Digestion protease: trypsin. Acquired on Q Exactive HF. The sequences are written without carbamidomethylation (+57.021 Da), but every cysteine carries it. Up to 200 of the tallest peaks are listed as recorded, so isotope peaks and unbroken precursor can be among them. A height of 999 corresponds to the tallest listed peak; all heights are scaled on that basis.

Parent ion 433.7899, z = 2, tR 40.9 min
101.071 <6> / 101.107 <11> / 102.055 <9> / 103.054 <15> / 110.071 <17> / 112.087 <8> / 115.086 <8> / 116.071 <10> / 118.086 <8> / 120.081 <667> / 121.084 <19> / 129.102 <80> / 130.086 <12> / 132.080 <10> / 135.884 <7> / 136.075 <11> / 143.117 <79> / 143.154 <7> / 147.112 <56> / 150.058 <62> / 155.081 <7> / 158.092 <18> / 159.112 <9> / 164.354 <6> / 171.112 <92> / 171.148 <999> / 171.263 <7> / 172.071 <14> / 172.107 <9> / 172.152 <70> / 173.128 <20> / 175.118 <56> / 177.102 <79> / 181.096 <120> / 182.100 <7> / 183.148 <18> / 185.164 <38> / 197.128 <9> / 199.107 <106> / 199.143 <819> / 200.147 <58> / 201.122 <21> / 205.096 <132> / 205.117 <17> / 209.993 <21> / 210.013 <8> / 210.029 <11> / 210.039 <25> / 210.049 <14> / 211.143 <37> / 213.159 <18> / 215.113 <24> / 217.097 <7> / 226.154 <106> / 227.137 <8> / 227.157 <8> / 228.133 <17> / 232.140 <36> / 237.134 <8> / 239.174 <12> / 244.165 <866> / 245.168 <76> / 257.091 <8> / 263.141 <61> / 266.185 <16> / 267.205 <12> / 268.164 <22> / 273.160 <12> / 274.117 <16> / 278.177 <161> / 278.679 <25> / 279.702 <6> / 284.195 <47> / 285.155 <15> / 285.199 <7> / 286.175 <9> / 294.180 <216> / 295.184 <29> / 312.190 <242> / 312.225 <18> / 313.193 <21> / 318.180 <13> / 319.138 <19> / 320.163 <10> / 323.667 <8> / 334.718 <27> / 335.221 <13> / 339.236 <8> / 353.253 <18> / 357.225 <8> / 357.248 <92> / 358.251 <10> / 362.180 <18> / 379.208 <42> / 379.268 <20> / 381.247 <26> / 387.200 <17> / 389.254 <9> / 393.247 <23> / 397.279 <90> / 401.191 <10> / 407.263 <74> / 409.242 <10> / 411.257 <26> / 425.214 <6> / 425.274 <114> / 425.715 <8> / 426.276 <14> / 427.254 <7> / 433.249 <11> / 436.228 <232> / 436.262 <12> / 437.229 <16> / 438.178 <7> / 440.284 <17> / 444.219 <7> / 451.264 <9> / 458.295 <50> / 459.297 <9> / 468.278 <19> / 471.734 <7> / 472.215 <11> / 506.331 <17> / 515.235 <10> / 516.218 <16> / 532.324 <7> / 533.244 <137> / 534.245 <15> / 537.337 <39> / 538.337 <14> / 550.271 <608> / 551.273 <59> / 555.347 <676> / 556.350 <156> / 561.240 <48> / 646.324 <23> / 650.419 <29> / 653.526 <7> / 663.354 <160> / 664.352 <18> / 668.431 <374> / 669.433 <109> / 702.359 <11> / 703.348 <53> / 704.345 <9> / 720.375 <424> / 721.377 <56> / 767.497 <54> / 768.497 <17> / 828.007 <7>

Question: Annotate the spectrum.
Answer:
101.107,imm. K
129.102,y1-H2O
130.086,y1-NH3
147.112,y1
171.112,int. PT-CO
171.148,a2
181.096,int. PT-H2O
182.100,int. PT-H2O isotope
183.148,int. IP-CO
185.164,int. VI-CO
199.107,int. PT
199.143,b2
200.147,b2 isotope
211.143,int. IP
213.159,int. VI
226.154,y2-H2O
227.137,y2-NH3
227.157,y2-H2O isotope
244.165,y2
245.168,y2 isotope
278.177,y5++
278.679,y5++ isotope
294.180,int. IPT-H2O
295.184,int. IPT-H2O isotope
312.190,int. IPT
312.225,b3
313.193,int. IPT isotope
334.718,y6++
335.221,y6++ isotope
339.236,y3-H2O
357.248,y3
358.251,y3 isotope
409.242,int. PTIP
411.257,int. VIPT
425.274,p-NH3++
440.284,y4-H2O
458.295,y4
459.297,y4 isotope
537.337,y5-H2O
538.337,y5-H2O isotope
555.347,y5
556.350,y5 isotope
650.419,y6-H2O
668.431,y6
669.433,y6 isotope
767.497,y7
768.497,y7 isotope

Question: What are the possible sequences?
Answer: VVIPTIPK [0.99]

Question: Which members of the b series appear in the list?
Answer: b2 and b3.

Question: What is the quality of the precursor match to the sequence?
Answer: The m/z calculates to 433.7891, so the error is +1.8 ppm.

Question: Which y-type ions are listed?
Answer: y1, y2, y3, y4, y5, y6 and y7.

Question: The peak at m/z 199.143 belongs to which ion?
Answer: The annotation at m/z 199.143 is b2, which stands for the first 2 residues (VV), charge 1+.